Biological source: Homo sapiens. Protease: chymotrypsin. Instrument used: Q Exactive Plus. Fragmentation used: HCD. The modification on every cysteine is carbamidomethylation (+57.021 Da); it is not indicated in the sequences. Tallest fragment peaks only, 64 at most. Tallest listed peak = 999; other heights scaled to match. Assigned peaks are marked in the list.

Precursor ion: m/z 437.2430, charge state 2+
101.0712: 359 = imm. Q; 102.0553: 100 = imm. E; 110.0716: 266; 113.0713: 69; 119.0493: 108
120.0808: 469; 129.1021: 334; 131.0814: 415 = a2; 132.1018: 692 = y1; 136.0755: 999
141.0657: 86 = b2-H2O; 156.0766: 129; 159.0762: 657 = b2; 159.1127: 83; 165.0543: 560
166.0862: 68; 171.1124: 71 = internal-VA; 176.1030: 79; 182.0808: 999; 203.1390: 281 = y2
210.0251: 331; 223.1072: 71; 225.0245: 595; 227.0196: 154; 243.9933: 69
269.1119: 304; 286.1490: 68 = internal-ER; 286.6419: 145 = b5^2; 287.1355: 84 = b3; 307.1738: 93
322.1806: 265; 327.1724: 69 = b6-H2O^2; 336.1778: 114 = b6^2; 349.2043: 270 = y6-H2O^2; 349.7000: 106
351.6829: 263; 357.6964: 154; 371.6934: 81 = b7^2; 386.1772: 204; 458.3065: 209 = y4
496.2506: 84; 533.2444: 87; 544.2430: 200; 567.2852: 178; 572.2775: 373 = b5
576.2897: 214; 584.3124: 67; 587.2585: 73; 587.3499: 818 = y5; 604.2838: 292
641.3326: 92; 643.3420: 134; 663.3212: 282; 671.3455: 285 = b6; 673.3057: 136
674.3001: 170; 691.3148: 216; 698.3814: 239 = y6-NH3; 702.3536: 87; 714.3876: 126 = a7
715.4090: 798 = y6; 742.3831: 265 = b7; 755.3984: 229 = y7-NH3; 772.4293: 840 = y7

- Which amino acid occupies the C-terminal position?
  Leucine or isoleucine, symbol L/I.

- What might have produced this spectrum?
    TGQERVAL, 99%